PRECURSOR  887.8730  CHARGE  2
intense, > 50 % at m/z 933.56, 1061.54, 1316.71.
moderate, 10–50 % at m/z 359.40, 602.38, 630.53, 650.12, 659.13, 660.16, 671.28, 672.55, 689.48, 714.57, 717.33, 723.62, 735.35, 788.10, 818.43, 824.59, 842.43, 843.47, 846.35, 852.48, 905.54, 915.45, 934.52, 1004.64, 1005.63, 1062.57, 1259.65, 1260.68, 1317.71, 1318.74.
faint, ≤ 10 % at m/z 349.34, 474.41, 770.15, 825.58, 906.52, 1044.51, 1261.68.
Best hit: EAEEGPTGAS[+27.9949]ESQDSPR (prob. 45%); or EAEEGPTGASES[+27.9949]QDSPR (prob. 40%); or something else (prob. 15%)
Protein: SH3 and PX domain-containing protein 2A (SH3PXD2A, Q5TCZ1)
Organism: Homo sapiens
Observed mass: 1773.731 Da
Fragment ions (first sequence): 359.40 = y(3)+; 474.41 = y(4)+; 602.38 = y(5)+; 630.53 = y(12)++; 650.12 = y(13)-H2O++; 659.13 = y(13)++; 672.55 = y(6)-NH3+; 689.48 = y(6)+; 714.57 = b(7)+; 723.62 = y(14)++; 788.10 = y(15)++; 818.43 = y(7)+; 824.59 = b(9)-H2O+; 842.43 = b(9)+; 843.47 = b(9)+ isotope; 915.45 = y(8)-H2O+; 933.56 = y(8)+; 934.52 = y(8)+ isotope; 1004.64 = y(9)+; 1005.63 = y(9)+ isotope; 1044.51 = y(10)-NH3+; 1061.54 = y(10)+; 1062.57 = y(10)+ isotope; 1259.65 = y(12)+; 1316.71 = y(13)+; 1317.71 = y(13)+ isotope

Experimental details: Taxonomy: Homo sapiens. Experimental condition: strain: MDA-MB-231; material: cells; extract: avidin pulldown of biotinylated proteins. Cleaved with trypsin. Run on LTQ Orbitrap Velos. The fragment scans are low resolution (about ±0.5 m/z).